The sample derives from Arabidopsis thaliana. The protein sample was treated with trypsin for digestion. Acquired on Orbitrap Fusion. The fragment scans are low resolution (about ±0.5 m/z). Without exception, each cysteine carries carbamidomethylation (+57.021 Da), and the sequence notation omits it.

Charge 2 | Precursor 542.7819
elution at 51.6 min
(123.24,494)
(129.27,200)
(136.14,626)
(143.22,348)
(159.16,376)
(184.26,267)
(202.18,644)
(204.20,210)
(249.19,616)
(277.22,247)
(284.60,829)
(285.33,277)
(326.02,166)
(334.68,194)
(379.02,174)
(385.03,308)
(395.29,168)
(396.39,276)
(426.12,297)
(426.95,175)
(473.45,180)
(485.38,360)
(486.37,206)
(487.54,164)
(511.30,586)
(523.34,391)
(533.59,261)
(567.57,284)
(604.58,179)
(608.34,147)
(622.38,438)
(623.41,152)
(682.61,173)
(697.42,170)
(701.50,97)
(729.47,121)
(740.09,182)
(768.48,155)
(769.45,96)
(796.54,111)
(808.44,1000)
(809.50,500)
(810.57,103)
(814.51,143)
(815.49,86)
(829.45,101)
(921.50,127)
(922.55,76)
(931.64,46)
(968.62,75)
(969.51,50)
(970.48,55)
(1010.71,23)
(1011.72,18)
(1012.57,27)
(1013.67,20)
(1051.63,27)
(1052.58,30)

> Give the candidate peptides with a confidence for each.
YLWVQGYR - 0.98

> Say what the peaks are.
808.44 [y6]; 249.19 [a2]; 809.50 [y6 isotope]; 622.38 [y5]; 523.34 [y4]; 159.16 [imm. W]; 277.22 [b2]; 395.29 [y3]; 623.41 [y5 isotope]; 921.50 [y7]; 729.47 [b6-H2O]; 922.55 [y7 isotope]

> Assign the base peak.
mz=808.44; ion=y6; description=the last 6 residues (WVQGYR), charge 1+

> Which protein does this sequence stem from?
Coronatine-insensitive protein 1 (COI1, O04197), residues 517 to 524.

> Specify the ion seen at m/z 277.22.
The peak at m/z 277.22 is assigned to b2, which represents the first 2 residues (YL), charge 1+.